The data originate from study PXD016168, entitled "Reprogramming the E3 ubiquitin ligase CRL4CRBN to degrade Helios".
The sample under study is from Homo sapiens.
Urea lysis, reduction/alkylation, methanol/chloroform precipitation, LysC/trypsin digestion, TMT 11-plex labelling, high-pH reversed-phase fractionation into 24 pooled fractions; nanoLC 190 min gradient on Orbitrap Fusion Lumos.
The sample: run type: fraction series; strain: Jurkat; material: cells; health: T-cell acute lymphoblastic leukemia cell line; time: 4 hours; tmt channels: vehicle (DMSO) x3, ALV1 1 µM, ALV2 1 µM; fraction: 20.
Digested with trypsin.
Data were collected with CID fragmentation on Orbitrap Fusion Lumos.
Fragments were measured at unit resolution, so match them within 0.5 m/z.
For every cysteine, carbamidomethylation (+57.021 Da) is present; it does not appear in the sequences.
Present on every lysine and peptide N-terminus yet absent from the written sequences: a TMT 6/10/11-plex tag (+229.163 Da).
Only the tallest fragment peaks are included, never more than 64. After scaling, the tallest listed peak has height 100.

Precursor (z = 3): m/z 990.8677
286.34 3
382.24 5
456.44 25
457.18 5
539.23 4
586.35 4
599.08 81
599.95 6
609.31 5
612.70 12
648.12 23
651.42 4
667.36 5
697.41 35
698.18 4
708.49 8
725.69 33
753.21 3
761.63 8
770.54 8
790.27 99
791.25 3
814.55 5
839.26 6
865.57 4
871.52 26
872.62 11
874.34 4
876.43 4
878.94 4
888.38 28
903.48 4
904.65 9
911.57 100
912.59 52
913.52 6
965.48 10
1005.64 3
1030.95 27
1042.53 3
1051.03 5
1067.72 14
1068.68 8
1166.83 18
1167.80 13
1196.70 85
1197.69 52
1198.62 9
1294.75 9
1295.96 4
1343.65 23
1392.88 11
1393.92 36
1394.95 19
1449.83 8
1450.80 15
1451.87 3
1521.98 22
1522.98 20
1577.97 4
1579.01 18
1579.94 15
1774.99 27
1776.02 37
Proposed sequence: AVQGGGATPVVGAVQGPVPGMPPMTQAPR(me) (prob. 0.85); anything else (prob. 0.15)
Chemical formula: C127[13C]4H217N36[15N]O37S2; Theoretical neutral mass: 2969.5782 Da; Matched intensity: 86%; Bond coverage: 15 of 28; Protein match: U1 small nuclear ribonucleoprotein A (SNRPA, P09012); Protein positions: 124-152; Stretches of unproven order: A1-A7, P9-V10, P17-V18, P19-G20, P23-M24, T25-A27, P28-R29
Fragment annotation: 286.34 is y2, 456.44 is y8++, 586.35 is y5, 599.08 is y11++, 612.70 is b12++, 648.12 is b13++, 697.41 is b14++, 725.69 is y14++, 761.63 is b15++, 770.54 is b7, 790.27 is b16++, 814.55 is y7, 839.26 is y16++, 865.57 is y17-H2O++, 871.52 is b8, 872.62 is b8 isotope, 888.38 is b18++, 911.57 is y8, 912.59 is y8 isotope, 965.48 is b20++, 1030.95 is b21++, 1042.53 is y9, 1067.72 is b10, 1068.68 is b10 isotope, 1166.83 is b11, 1167.80 is b11 isotope, 1196.70 is y11, 1197.69 is y11 isotope, 1294.75 is b13, 1343.65 is b27++, 1392.88 is y13, 1393.92 is b14, 1394.95 is b14 isotope, 1449.83 is y14, 1521.98 is b15, 1522.98 is b15 isotope, 1577.97 is y15, 1579.01 is b16, 1579.94 is b16 isotope, 1774.99 is b18